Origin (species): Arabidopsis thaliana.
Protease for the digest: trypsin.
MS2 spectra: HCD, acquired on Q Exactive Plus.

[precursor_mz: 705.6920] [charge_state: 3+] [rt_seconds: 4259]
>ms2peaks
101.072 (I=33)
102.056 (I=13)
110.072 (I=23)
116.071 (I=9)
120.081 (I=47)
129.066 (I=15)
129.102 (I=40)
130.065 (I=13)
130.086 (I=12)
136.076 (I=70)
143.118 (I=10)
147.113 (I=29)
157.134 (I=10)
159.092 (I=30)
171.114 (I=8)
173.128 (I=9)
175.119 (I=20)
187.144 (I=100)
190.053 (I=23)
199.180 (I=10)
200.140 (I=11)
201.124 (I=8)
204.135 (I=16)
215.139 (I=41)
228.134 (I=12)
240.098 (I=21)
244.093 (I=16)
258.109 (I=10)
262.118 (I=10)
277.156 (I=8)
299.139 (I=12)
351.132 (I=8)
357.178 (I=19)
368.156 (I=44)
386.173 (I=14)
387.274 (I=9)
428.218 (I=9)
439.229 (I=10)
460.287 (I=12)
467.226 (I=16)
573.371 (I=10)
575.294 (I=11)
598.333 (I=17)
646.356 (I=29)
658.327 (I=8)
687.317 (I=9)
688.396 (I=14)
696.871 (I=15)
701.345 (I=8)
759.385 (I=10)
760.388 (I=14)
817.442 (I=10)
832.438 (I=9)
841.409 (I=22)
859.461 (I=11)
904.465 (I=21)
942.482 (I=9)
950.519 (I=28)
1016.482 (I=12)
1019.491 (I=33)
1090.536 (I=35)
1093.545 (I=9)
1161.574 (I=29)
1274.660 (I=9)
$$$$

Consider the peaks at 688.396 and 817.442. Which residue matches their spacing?
The residue mass of glutamate (E) is 129.043, which matches the gap of 129.046.

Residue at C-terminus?
Lysine, written K.

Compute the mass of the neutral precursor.
2114.054 Da, from (m/z − 1.00728) × 3.

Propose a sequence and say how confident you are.
EQQVIDQLAADSEDLK[GG]AK
Probability: 0.99

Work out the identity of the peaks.
101.072 immonium Q; 102.056 a1; 129.102 y1-H2O; 130.086 y1-NH3; 147.113 y1; 200.140 y2-H2O; 201.124 y2-NH3; 240.098 b2-H2O; 258.109 b2; 357.178 IDQ internal; 368.156 b3-H2O; 386.173 b3; 460.287 y3; 467.226 b4-H2O; 573.371 y4; 688.396 y5; 759.385 y13 2+; 817.442 y6; 841.409 b7; 904.465 y7; 1019.491 y8; 1090.536 y9; 1161.574 y10; 1274.660 y11

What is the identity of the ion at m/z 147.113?
m/z 147.113: y1, the last residue (K), charge 1+.

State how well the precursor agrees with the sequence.
theoretical_mz=705.6903; error=+2.4 ppm.